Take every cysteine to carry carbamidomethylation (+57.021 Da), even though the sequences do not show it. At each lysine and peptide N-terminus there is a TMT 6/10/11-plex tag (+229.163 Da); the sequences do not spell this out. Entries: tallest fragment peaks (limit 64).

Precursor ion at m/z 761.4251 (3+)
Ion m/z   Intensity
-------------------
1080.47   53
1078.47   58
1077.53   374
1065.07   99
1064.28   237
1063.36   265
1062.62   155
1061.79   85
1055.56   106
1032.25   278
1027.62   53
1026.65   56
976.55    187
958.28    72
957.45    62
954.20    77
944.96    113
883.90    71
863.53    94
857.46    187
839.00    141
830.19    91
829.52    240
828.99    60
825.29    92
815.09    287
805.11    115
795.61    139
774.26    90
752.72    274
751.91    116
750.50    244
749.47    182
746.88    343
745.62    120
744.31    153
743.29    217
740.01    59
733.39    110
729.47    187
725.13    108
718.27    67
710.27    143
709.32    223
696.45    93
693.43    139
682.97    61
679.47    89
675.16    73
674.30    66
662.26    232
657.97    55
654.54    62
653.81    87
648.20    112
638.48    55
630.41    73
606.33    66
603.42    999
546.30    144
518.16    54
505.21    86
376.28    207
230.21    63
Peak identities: 376.28 y1; 505.21 y2; 606.33 y3; 693.43 y4; 750.50 y5; 863.53 y6; 1077.53 y8; 805.11 y12^2; 674.30 b4; 603.42 b8^2; 653.81 b9^2; 795.61 b12^2; 839.00 b13^2; 954.20 b15^2; 733.39 y5-NH3; 830.19 b13-H2O^2; 944.96 b15-H2O^2; 1062.62 a7; 1078.47 y8 13C
Best match: TTLERYPDTLLGSTEK [0.99]
Modifications: only the fixed ones | Precursor error: -1.6 ppm | Share of listed intensity explained: 36% | Bond coverage: 9 of 15 | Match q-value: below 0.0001 | Protein: A-type voltage-gated potassium channel KCND3 (Kcnd3, Q9Z0V1) | Residues whose order the peaks leave open: T1-E4, R5-D8

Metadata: Sample origin: Mus musculus. The study asks how loss of the kinases NDR1 and NDR2 in neurons affects brain proteostasis, endocytosis and autophagy. Hippocampi from five neuron-specific Ndr1/2 double knockout mice and five control littermates at postnatal day 20 were TMT 10-plex labelled and analysed for total proteome and phosphoproteome. Only two runs are deposited: one high-pH fraction of the total proteome acquired with two fragmentation methods. Sample conditions: strain: C57BL/6J background; material: hippocampus; time: postnatal day 20; extract: total proteome (phospho-enrichment flow-through), high-pH reversed-phase fraction; tmt mix: 5 control and 5 Ndr1/2 double knockout hippocampi; fraction: high-pH fraction 4. Digestion enzyme: trypsin. Note that the data were acquired on Orbitrap Eclipse with CID fragmentation. Low-resolution MS/MS; allow 0.5 m/z on fragment masses.